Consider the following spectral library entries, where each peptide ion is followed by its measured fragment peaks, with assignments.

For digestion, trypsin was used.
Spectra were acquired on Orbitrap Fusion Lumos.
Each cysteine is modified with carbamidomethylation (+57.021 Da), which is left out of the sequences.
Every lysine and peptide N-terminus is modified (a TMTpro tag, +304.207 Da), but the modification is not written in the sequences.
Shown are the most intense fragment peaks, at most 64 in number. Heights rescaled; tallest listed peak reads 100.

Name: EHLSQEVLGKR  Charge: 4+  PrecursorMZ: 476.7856
[110.071, 68] <imm. H>|[226.817, 38]|[226.832, 8]|[232.177, 5]|
[257.678, 6]|[271.175, 24]|[272.162, 18]|[277.155, 5] <b2-H2O++>|
[286.161, 61] <b2++>|[305.214, 16] <intact tag>|[323.225, 15]|[328.706, 7]|
[342.703, 7] <b3++>|[370.121, 4]|[376.288, 17]|[377.214, 9] <b4-H2O++>|
[378.724, 7]|[386.219, 13] <b4++>|[389.268, 6] <y4++>|[404.282, 74]|
[406.261, 9] <a1>|[434.257, 98] <b1>|[438.801, 10] <y5++>|[441.243, 11] <b5-H2O++>|
[456.256, 11]|[472.282, 11] <precursor-H2O++++>|[503.322, 17] <y6++>|[514.768, 17] <b6++>|
[541.341, 18]|[543.316, 12] <a2>|[567.351, 18] <y7++>|[571.315, 75] <b2>|
[574.328, 14]|[602.354, 8] <y8-NH3++>|[610.867, 100] <y8++>|[631.840, 21]|
[632.341, 27]|[647.414, 7] <y3-NH3>|[667.408, 28] <y9++>|[681.377, 11]|
[716.459, 5]|[735.941, 8] <y10++>|[745.310, 4]|[750.405, 3]|
[750.904, 6]|[760.501, 4] <y4-NH3>|[940.459, 4]|[956.537, 3]|
[973.554, 7]|[987.514, 5]|[1042.573, 6]|[1043.569, 8]|
[1059.590, 12]|[1060.590, 33]|[1064.603, 10]|[1101.532, 4]|
[1102.541, 10]|[1107.557, 4]|[1156.655, 3]|[1172.675, 5]|
[1173.677, 10]|[1200.617, 3]|[1201.607, 6]|[1203.635, 3]
Conf.: 0.99

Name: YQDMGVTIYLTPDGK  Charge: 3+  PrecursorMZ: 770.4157
[136.075, 14] <imm. Y>|[175.118, 6]|[213.086, 4] <internal-PD>|[215.138, 12] <internal-TI>|
[226.821, 28]|[233.179, 5]|[240.133, 21] <internal-GVT-H2O>|[249.159, 9] <internal-IY-CO>|
[258.144, 3] <internal-GVT>|[274.187, 24]|[277.154, 7] <internal-IY>|[305.213, 7] <intact tag>|
[331.124, 2]|[351.708, 4] <y4-H2O++>|[356.184, 7]|[360.189, 3] <internal-TIY-H2O>|
[360.713, 25] <y4++>|[371.173, 4]|[378.201, 10] <internal-TIY>|[388.287, 3]|
[411.235, 5] <y5++>|[421.703, 6]|[450.215, 23]|[451.319, 17] <y1>|
[468.276, 11] <b1>|[485.749, 3]|[499.749, 9]|[508.339, 49] <y2>|
[532.262, 6]|[541.267, 40]|[550.272, 31]|[596.334, 9] <b2>|
[597.809, 8]|[623.367, 26] <y3>|[633.353, 2]|[662.877, 3]|
[693.452, 3]|[702.406, 5] <y4-H2O>|[711.361, 45] <b3>|[720.419, 100] <y4>|
[752.408, 5]|[753.395, 5]|[803.451, 2] <y5-H2O>|[821.468, 28] <y5>|
[842.401, 41] <b4>|[898.422, 3]|[899.423, 58] <b5>|[934.550, 7] <y6>|
[968.458, 5]|[970.491, 4] <a6>|[996.562, 2]|[998.490, 24] <b6>|
[1055.527, 4]|[1056.506, 3]|[1081.526, 47] <b7-H2O>|[1097.618, 5] <y7>|
[1099.536, 27] <b7>|[1115.528, 3]|[1194.607, 7] <b8-H2O>|[1212.620, 10] <b8>|
[1375.677, 4] <b9>|[1376.680, 6] <b9 isotope>|[1379.701, 7]|[1380.685, 13]
Conf.: 0.99

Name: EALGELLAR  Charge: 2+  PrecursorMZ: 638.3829
[175.119, 12] <y1>|[211.107, 2]|[226.824, 7]|[229.129, 3] <y2-NH3>|
[232.176, 3]|[233.180, 4]|[246.156, 2] <y2>|[268.129, 2]|
[285.155, 2]|[300.154, 2] <internal-LGE>|[305.214, 3] <intact tag>|[342.213, 3] <y3-NH3>|
[359.239, 1] <y3>|[371.193, 1] <internal-ALGE>|[396.187, 6]|[406.262, 2] <a1>|
[434.257, 7] <b1>|[451.319, 7]|[472.323, 10] <y4>|[484.276, 2]|
[495.254, 1]|[496.258, 2]|[505.292, 5] <b2>|[524.362, 2]|
[564.403, 1]|[565.406, 1]|[597.356, 1]|[618.378, 5] <b3>|
[621.378, 3]|[632.366, 5]|[658.387, 4] <y6>|[665.449, 2]|
[666.453, 4]|[675.398, 6] <b4>|[718.417, 2]|[757.392, 1]|
[771.468, 3] <y7>|[776.444, 2] <a5>|[779.541, 2]|[804.441, 21] <b5>|
[842.508, 15] <y8>|[867.479, 3]|[867.977, 8]|[876.471, 2]|
[876.975, 4]|[917.524, 13] <b6>|[971.550, 3]|[1025.566, 1]|
[1030.611, 4] <b7>|[1043.584, 4]|[1097.597, 9]|[1098.597, 11]|
[1101.631, 3]|[1114.621, 43]|[1115.621, 100]|[1119.633, 26]|
[1143.617, 5]|[1144.620, 7]
Conf.: 0.99

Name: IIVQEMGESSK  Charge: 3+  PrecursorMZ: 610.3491
[187.071, 9] <internal-GE>|[189.069, 3] <internal-MG>|[226.811, 3]|[226.826, 13]|
[228.134, 8] <internal-VQ>|[233.180, 4]|[239.094, 6]|[241.081, 6]|
[258.108, 14] <internal-QE>|[285.009, 7]|[299.061, 8]|[305.214, 9] <intact tag>|
[315.729, 16]|[318.111, 5] <internal-EMG>|[340.149, 3]|[355.069, 38]|
[357.176, 5] <internal-VQE>|[376.251, 13]|[379.758, 11]|[388.287, 4]|
[390.304, 7] <a1>|[415.034, 4]|[418.298, 39] <b1>|[418.993, 3]|
[435.289, 4]|[444.279, 13]|[445.271, 9]|[451.319, 37] <y1>|
[463.283, 54]|[530.377, 4]|[531.382, 100] <b2>|[537.345, 2]|
[538.351, 42] <y2>|[564.345, 6]|[582.356, 39]|[589.360, 3]|
[592.340, 11]|[602.456, 4] <a3>|[607.373, 3] <y3-H2O>|[624.380, 3]|
[625.383, 54] <y3>|[629.449, 4]|[630.450, 79] <b3>|[647.476, 5]|
[730.513, 3] <a4>|[736.415, 3] <y4-H2O>|[754.425, 11] <y4>|[757.507, 2]|
[758.508, 39] <b4>|[775.427, 1]|[793.435, 5] <y5-H2O>|[810.445, 2]|
[811.446, 34] <y5>|[843.547, 1]|[859.559, 4] <a5>|[870.527, 5] <b5-NH3>|
[886.546, 2]|[887.550, 53] <b5>|[924.477, 2] <y6-H2O>|[942.487, 6] <y6>|
[1018.593, 4] <b6>|[1053.519, 2] <y7-H2O>|[1071.527, 3] <y7>|[1075.609, 3] <b7>
Conf.: 0.99

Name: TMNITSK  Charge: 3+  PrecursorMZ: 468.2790
[161.092, 2]|[171.076, 2]|[203.142, 1]|[215.139, 2] <internal-IT>|
[226.819, 8]|[232.176, 3]|[246.090, 1] <internal-MN>|[255.158, 1]|
[269.680, 3] <y2++>|[289.186, 2]|[295.128, 1]|[302.174, 1]|
[302.193, 1]|[305.214, 6] <intact tag>|[326.176, 1]|[360.207, 2]|
[361.257, 1]|[362.236, 2]|[378.268, 3] <a1>|[388.252, 5]|
[388.288, 2]|[401.726, 1]|[405.260, 1]|[406.262, 38] <b1>|
[424.729, 5]|[433.241, 2]|[450.317, 1]|[451.320, 30] <y1>|
[493.275, 1]|[509.307, 4] <a2>|[519.293, 3] <b2-H2O>|[520.341, 2] <y2-H2O>|
[536.300, 1]|[537.302, 38] <b2>|[537.345, 2]|[538.351, 58] <y2>|
[554.328, 2]|[603.378, 5]|[606.326, 2]|[621.388, 2] <y3-H2O>|
[623.350, 14] <a3>|[639.399, 33] <y3>|[650.342, 4]|[651.345, 100] <b3>|
[736.434, 6] <a4>|[752.484, 1] <y4>|[764.429, 9] <b4>
Conf.: 0.99